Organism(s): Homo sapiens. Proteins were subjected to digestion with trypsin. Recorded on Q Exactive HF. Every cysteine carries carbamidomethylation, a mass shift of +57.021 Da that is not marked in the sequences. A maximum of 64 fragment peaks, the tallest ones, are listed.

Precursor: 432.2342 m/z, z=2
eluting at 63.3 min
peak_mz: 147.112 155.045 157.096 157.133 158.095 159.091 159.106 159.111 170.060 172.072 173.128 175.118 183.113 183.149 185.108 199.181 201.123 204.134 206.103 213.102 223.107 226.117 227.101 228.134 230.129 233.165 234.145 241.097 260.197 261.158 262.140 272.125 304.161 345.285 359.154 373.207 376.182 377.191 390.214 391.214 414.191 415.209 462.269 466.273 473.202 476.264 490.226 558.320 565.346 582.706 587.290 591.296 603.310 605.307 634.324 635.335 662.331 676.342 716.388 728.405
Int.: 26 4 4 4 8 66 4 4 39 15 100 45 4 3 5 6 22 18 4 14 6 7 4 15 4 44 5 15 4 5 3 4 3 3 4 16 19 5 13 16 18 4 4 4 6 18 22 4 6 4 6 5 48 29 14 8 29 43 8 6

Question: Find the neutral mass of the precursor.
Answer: That works out to 862.454 Da: (m/z − 1.00728) × 2.

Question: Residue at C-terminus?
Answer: Lysine, written K.

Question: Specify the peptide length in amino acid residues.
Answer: Residues: 7.

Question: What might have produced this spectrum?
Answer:
1. FLLNNDK (0.99)

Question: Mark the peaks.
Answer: 147.112 = y1, 262.140 = y2, 376.182 = y3, 490.226 = y4, 603.310 = y5, 716.388 = y6, 261.158 = b2, 359.154 = y3-17, 473.202 = y4-17, 233.165 = a2

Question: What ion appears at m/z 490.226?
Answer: The peak at m/z 490.226 comes from y4, that is, the last 4 residues (NNDK), charge 1+.